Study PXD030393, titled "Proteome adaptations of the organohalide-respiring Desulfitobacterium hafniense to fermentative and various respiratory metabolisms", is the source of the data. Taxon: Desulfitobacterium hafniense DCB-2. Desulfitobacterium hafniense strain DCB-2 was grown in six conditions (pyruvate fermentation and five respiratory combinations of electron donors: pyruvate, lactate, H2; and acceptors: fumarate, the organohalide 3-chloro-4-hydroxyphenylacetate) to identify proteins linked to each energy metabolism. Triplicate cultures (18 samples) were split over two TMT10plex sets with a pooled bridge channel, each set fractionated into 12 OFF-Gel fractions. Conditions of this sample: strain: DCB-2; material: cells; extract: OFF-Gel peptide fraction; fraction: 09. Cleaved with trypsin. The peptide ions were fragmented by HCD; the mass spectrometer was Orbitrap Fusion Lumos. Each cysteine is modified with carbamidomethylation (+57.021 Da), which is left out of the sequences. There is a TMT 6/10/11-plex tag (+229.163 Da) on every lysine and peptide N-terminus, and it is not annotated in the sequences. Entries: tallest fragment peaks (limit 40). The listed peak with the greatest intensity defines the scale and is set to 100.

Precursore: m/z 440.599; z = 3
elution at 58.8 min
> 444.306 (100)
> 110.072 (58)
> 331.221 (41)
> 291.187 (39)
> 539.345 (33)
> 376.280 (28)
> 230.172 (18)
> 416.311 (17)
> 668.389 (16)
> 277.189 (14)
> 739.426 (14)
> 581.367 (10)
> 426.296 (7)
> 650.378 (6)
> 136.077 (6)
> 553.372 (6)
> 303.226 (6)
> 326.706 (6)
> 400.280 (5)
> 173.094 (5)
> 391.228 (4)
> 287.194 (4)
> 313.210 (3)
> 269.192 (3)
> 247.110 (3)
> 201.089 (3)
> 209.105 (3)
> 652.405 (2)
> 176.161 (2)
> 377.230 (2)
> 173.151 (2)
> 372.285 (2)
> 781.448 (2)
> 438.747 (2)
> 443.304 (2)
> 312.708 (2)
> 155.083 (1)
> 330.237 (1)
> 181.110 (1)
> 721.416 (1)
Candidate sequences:
1. TLHAEYK (0.99)
Formula: C55[13C]8H100N12[15N]2O16
Calculated mass: 1318.7651 Da
Explained intensity: 90%
Cleavages seen: 6 of 6
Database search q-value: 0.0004
Matched peaks:
> 444.306 (100) = b2
> 110.072 (58) = imm. H
> 331.221 (41) = b1
> 291.187 (39) = b3++
> 539.345 (33) = y2
> 376.280 (28) = y1
> 230.172 (18) = whole tag
> 416.311 (17) = a2
> 668.389 (16) = y3
> 277.189 (14) = ?
> 739.426 (14) = y4
> 581.367 (10) = b3
> 426.296 (7) = b2-H2O
> 650.378 (6) = y3-H2O
> 136.077 (6) = imm. Y
> 553.372 (6) = a3
> 303.226 (6) = a1
> 326.706 (6) = b4++
> 400.280 (5) = ?
> 173.094 (5) = int. AE-CO
> 391.228 (4) = b5++
> 287.194 (4) = ?
> 313.210 (3) = ?
> 269.192 (3) = ?
> 247.110 (3) = ?
> 201.089 (3) = int. AE
> 209.105 (3) = int. HA
> 652.405 (2) = b4
> 176.161 (2) = ?
> 377.230 (2) = ?
> 173.151 (2) = ?
> 372.285 (2) = ?
> 781.448 (2) = b5
> 438.747 (2) = y5++
> 443.304 (2) = ?
> 312.708 (2) = ?
> 155.083 (1) = ?
> 330.237 (1) = ?
> 181.110 (1) = int. HA-CO
> 721.416 (1) = y4-H2O